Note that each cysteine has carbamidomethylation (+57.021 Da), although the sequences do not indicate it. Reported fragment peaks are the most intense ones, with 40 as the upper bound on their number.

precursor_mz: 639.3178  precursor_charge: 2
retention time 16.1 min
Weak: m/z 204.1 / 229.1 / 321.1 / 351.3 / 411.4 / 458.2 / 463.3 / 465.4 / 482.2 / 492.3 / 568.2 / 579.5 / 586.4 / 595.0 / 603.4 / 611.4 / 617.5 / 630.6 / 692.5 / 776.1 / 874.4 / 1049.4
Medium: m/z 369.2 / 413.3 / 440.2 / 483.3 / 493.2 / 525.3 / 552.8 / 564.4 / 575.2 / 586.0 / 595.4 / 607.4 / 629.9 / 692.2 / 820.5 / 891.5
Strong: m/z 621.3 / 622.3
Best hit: EVSAAQGATASSAK
Confidence in the match: secure
Chemical formula: C51H88N16O22
Error: -3.8 ppm
Matched intensity: 33%
Backbone bonds with an ion: 7 of 13
Species: Prymnesium parvum
Precursor neutral mass: 1276.621 Da
Order taken from the database: S3-A4, G7-A8, A10-K14
Fragment assignments:
ion	m/z
y(9)	820.5
y(8)	692.2
y(12)^2	525.3
y(10)	891.5
y(13)^2	575.2
b(4)-H2O	369.2
y(6)	564.4
b(5)-H2O	440.2
b(6)	586.4
y(12)	1049.4
b(6)-H2O	568.2
b(5)	458.2
y(5)	463.3
y(10)-NH3	874.4
b(2)	229.1
y(7)-H2O	617.5

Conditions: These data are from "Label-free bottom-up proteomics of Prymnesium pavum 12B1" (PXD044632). Sample origin: Prymnesium parvum. Sample conditions: strain: 12B1; material: lyophilized cell pellet; extract: tryptic peptides (urea/SDS lysate). Proteins were digested with trypsin. MS2 spectra: CID, acquired on Orbitrap Fusion. Fragment m/z values are accurate only to about 0.5.